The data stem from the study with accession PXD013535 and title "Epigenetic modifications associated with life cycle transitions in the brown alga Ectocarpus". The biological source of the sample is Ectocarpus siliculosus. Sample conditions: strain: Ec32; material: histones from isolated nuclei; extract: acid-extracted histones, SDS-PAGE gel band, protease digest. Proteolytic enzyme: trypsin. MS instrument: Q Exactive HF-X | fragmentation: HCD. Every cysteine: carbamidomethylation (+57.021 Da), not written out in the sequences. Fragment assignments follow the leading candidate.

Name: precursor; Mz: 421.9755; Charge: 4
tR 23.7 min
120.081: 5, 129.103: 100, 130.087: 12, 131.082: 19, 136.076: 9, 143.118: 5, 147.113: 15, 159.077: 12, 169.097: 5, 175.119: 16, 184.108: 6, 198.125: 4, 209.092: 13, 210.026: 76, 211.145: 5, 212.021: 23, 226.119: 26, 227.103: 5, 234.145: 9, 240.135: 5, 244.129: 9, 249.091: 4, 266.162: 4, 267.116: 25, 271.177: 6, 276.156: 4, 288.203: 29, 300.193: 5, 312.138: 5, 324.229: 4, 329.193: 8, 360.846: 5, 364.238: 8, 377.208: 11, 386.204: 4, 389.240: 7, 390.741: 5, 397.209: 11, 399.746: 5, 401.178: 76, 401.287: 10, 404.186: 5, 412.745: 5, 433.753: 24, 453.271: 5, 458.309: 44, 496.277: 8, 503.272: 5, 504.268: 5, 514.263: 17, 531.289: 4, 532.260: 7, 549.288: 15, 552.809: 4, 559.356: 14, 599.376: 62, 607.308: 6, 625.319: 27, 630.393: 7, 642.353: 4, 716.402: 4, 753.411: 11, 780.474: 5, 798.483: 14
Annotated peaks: a2 at 131.08; b2 at 159.08; y1 at 175.12; int. AAT-H2O at 226.12; int. PAA at 240.14; int. AAT at 244.13; y2-NH3 at 271.18; y2 at 288.20; y8-H2O^2 at 390.74; y8^2 at 399.75; y3 at 401.29; y4 at 458.31; y5 at 559.36; y6 at 630.39; y8-H2O at 780.47; y8 at 798.48
Peptide call: GTM[Oxidation]TNTHKPAATGIIR, confident
PTMs: oxidation on M3; Elemental formula: C70H121N23O23S; Calculated monoisotopic mass: 1683.8726 Da; Mass error: +0.2 ppm; Intensity explained: 25%; Bonds covered: 8 of 15; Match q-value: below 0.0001; Order not shown by the fragments: G1-T2, M3-K8, P9-A10
Likely co-fragmented peptide: REDIKEVYSK/3 at m/z 422.89, with y1 at 147.11; y2 at 234.15; y3 at 397.21; b3 at 401.18; y4 at 496.28; b4 at 514.26; y5 at 625.32; y6 at 753.41